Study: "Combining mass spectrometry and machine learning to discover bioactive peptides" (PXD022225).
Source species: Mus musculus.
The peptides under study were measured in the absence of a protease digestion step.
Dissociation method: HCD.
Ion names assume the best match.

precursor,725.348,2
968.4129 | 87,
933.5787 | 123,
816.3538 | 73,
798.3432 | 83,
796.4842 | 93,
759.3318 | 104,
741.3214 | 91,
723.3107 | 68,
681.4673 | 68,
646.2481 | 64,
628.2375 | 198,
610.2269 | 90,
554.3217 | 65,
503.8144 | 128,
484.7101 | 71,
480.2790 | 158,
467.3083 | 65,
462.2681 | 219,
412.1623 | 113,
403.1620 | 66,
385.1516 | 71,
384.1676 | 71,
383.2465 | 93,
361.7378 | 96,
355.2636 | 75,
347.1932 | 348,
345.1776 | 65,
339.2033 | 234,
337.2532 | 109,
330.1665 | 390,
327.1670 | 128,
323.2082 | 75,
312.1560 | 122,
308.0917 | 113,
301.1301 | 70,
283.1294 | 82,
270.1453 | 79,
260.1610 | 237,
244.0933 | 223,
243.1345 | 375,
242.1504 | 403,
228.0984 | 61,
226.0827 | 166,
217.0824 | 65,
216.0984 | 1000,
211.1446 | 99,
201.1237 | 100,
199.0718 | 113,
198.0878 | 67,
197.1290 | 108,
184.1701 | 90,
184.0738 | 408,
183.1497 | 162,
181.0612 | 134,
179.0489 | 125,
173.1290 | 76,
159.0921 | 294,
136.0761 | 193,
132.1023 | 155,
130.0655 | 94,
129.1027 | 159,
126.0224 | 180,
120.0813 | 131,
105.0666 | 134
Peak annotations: {"y1": 132.10, "y2": 260.16, "y3": 347.19, "b2": 244.09, "b5": 646.25, "b6": 759.33, "b7": 816.35, "y2-H2O": 242.15, "y2-NH3": 243.13, "y3-NH3": 330.17, "b2-H2O": 226.08, "b3-H2O": 412.16, "b5-H2O": 628.24, "b6-H2O": 741.32, "b7-H2O": 798.34, "a2": 216.10, "int TV-CO": 173.13, "int DT-H2O": 199.07, "int TV": 201.12, "int DT": 217.08, "int NW": 301.13, "int GSTV": 345.18, "int WDT-H2O": 385.15, "int WDT": 403.16, "imm(W)": 159.09}
Hits:
1) ENWDTLGSTVSQL (confidence 99%)
Modifications: none; Elemental formula: C62H96N16O24; Matched intensity: 51%; Cleavages seen: 7 of 12; Protein match: Apolipoprotein A-I (Apoa1, Q00623); Species: Mus musculus; Measured neutral mass: 1448.681 Da; Residues the ladder does not order: E1-N2, W3-T5, S8-V10